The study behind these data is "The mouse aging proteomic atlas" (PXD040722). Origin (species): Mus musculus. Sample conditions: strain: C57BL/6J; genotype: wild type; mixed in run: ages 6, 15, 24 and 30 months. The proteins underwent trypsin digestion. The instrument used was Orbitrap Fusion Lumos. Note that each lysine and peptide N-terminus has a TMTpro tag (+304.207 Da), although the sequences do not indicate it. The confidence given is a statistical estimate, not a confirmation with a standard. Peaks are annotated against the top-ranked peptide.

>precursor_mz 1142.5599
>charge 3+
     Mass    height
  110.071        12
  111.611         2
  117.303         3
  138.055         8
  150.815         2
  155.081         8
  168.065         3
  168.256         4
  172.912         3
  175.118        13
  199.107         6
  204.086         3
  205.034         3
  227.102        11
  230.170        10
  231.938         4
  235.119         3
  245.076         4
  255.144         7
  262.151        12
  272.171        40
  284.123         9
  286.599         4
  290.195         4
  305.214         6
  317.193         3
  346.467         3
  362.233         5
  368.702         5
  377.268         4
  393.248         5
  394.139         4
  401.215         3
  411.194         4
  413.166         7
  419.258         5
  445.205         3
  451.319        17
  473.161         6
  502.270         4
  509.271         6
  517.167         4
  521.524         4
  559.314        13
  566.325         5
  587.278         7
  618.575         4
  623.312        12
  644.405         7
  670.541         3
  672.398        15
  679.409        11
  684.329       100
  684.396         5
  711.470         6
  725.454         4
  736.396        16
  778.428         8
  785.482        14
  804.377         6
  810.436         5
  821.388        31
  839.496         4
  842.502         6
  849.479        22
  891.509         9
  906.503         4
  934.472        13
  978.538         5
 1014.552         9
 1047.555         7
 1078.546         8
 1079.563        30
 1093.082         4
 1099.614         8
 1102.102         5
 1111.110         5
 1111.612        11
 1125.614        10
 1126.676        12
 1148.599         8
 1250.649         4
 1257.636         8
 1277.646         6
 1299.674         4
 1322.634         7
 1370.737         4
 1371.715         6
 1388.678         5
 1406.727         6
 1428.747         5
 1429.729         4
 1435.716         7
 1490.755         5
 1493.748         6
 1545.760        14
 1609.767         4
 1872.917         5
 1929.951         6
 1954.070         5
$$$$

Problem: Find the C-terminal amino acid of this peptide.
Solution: Arginine, i.e. R.

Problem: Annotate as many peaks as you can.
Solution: y(1)+ (175.118), y(2)+ (272.171), y(3)+ (401.215), y(5)+ (587.278), y(6)+ (684.329), y(7)+ (821.388), y(7)++ (411.194), y(8)+ (934.472), y(9)+ (1047.555), y(10)+ (1148.599), y(11)+ (1277.646), y(14)+ (1609.767), b(1)+ (362.233), b(2)+ (509.271), b(3)+ (623.312), b(4)+ (736.396), b(5)+ (849.479), b(6)+ (906.503), b(8)+ (1078.546), y(2)-NH3+ (255.144), y(12)-NH3+ (1388.678), y(14)-CH4SO+ (1545.760), b(3)-CH4SO+ (559.314), b(4)-CH4SO+ (672.398), b(5)-CH4SO+ (785.482), b(6)-CH4SO+ (842.502), b(8)-CH4SO+ (1014.552), b(10)-CH4SO+ (1257.636), internal-GP (155.081), internal-PE-CO (199.107), internal-PE (227.102), internal-HP (235.119), internal-DE (245.076), internal-GPE (284.123), internal-PGEE (413.166), Imm-H (110.071), whole tag (305.214)

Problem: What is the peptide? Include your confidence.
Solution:
  GM(ox)NLLGGDENLGPEVGM(ox)QETLLHPGEEPR: very high

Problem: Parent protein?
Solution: Protein SON (Son, Q9QX47), residues 1515 to 1543.